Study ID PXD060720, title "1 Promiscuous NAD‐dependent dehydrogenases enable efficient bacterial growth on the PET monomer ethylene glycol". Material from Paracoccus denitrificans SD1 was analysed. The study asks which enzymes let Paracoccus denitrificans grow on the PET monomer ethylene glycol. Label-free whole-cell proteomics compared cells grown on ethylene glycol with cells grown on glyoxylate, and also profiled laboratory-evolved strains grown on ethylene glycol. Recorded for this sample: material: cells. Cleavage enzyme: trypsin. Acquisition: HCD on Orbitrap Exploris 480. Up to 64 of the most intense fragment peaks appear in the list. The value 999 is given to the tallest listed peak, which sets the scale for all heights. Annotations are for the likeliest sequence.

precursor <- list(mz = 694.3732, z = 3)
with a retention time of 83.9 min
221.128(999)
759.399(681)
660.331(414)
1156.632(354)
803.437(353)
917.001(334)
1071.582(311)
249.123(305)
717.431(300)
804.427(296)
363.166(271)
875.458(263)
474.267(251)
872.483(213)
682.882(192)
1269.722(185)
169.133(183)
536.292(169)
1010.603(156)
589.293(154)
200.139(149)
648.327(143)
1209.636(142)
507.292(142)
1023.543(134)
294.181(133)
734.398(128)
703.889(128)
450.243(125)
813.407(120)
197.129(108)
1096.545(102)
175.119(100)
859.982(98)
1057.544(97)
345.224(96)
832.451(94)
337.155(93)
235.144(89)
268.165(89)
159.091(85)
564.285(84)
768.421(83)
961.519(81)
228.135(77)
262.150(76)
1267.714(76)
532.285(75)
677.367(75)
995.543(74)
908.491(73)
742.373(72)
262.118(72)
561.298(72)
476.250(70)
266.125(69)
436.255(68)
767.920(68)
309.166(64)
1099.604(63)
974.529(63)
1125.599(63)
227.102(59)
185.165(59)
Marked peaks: y1 = 175.12, y3 = 345.22, y4 = 474.27, y5 = 589.29, y6 = 660.33, y7 = 759.40, y8 = 872.48, y10 = 1099.60, y11 = 1156.63, y12 = 1269.72, y13(2+) = 703.89, y15(2+) = 767.92, y16(2+) = 803.44, y17(2+) = 859.98, y18(2+) = 917.00, b2 = 249.12, b3 = 363.17, b4 = 476.25, b11 = 1096.55, b12 = 1209.64, b16(2+) = 804.43, y7-17 = 742.37, y18-17(2+) = 908.49, a2 = 221.13, int NI-28 = 200.14, int NI = 228.14, int FN = 262.12, int GAH = 266.13, y15(2+) iso1 = 768.42
Leading candidate: TFNIAGAHIGNLIVADEGLR
Confidence: confident
Explained intensity: 60%; Bonds covered: 16 of 19; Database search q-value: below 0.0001; Source protein: cysteine-S-conjugate beta-lyase (Pden_0648, A1AZR6); Position in protein: 240-259; Protein's organism: Paracoccus denitrificans; Precursor neutral mass: 2080.098 Da; Order not shown by the fragments: T1-F2, G6-A7, G18-L19